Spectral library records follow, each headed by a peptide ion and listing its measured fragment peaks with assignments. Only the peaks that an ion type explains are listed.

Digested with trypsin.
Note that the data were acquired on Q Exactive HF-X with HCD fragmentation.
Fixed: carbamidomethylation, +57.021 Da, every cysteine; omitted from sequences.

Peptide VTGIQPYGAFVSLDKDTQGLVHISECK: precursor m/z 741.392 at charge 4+
101.073 39 imm Q
120.083 24 imm F
129.104 16 y1-H2O+
136.078 24 imm Y
143.120 56 GI-CO internal
171.115 30 GI internal
173.131 57 a2+
201.126 55 b2+
233.131 38 PY-CO internal
240.137 60 b3-H2O+
242.153 23 IQ internal
258.148 34 b3+
261.127 16 PY internal
272.163 19 TGI internal
299.175 22 GIQ internal
307.147 30 y2+
343.238 65 a4+
371.235 24 b4+
389.188 17 QPY internal
400.224 22 TGIQ internal
499.297 16 b5+
523.224 27 y4+
636.317 24 y5+
735.384 15 y20+++
773.371 28 y6+
789.736 14 y21+++
822.088 100 y22+++
872.442 20 y7+
915.469 41 y16++
952.485 25 b18-NH3++
965.006 24 y17++
1038.537 29 y18++
1042.547 13 y9+
1102.569 30 y20++
1184.103 16 y21++
1232.635 32 y22++
Confidence in the match: secure

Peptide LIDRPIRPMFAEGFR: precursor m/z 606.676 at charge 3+
102.057 24 imm E
120.083 82 imm F
158.095 28 y1-NH3+
175.121 76 y1+
199.183 73 a2+
227.179 20 b2+
322.191 45 y2+
379.214 33 y3+
432.780 52 b7++
492.941 100 y12+++
579.294 17 y5+
600.671 15 parent-H2O+++
601.002 22 parent-NH3+++
660.856 54 y11++
720.403 27 b12++
726.364 18 y6+
730.391 14 y12-NH3++
748.915 31 b13++
787.909 80 y13-NH3++
822.445 24 b14++
844.454 29 y14-NH3++
954.463 54 y8+
Confidence in the match: secure

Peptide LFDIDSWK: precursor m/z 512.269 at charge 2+
120.083 93 imm F
129.104 100 y1-H2O+
130.089 7 y1-NH3+
147.115 14 y1+
159.094 5 imm W
201.126 5 DI-CO internal
229.120 6 DI internal
233.168 63 a2+
261.161 28 b2+
333.197 10 y2+
344.151 3 DID internal
376.192 6 b3+
420.230 13 y3+
431.183 5 DIDS internal
535.257 11 y4+
648.343 12 y5+
763.372 59 y6+
910.442 28 y7+
Confidence in the match: secure

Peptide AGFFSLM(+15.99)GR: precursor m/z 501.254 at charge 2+
101.073 3 a2+
120.083 100 imm F
129.068 3 b2+
173.131 3 SL-CO internal
175.121 5 y1+
177.105 5 GF-CO internal
201.126 2 SL internal
205.099 2 GF internal
232.143 4 y2+
235.110 2 FS internal
267.153 11 FF-CO internal
276.138 12 b3+
290.153 2 y5++
295.148 3 FF internal
315.184 5 y3-CH4SO+
363.688 3 y6++
379.181 6 y3+
428.268 5 y4-CH4SO+
492.266 11 y4+
515.300 20 y5-CH4SO+
579.299 37 y5+
662.371 18 y6-CH4SO+
708.355 2 y6-H2O+
726.369 25 y6+
809.440 2 y7-CH4SO+
873.442 2 y7+
930.463 2 y8+
Confidence in the match: secure

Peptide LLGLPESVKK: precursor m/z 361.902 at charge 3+
129.104 49 y1-H2O+
130.088 20 y1-NH3+
147.115 45 y1+
199.183 66 a2+
227.178 11 b2+
275.211 11 y2+
284.200 7 b3+
314.137 8 PES internal
335.205 15 y6-H2O++
344.210 100 y6++
413.207 8 PESV internal
461.314 18 y4+
541.307 10 PESVK internal
572.347 5 y5-H2O+
590.361 11 y5+
669.404 4 y6-H2O+
687.413 82 y6+
857.515 7 y8+
Confidence in the match: secure

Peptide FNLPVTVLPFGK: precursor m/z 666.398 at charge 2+
120.083 29 imm F
129.104 6 y1-H2O+
147.115 3 y1+
169.136 10 PV-CO internal
173.131 3 VT-CO internal
183.152 2 LP-CO internal
187.110 4 y2-NH3+
197.131 7 PV internal
201.126 4 VT internal
204.137 5 y2+
211.147 3 LP internal
234.126 7 a2+
245.095 11 b2-NH3+
262.122 100 b2+
280.170 2 PVT-H2O internal
298.181 4 PVT internal
351.206 2 y3+
375.207 9 b3+
397.251 8 PVTV internal
430.250 3 y4-H2O+
448.261 46 y4+
479.298 13 y9++
510.335 9 PVTVL internal
535.840 4 y10++
561.347 11 y5+
660.420 5 y6+
761.465 17 y7+
860.535 8 y8+
957.588 46 y9+
1070.672 4 y10+
Confidence in the match: secure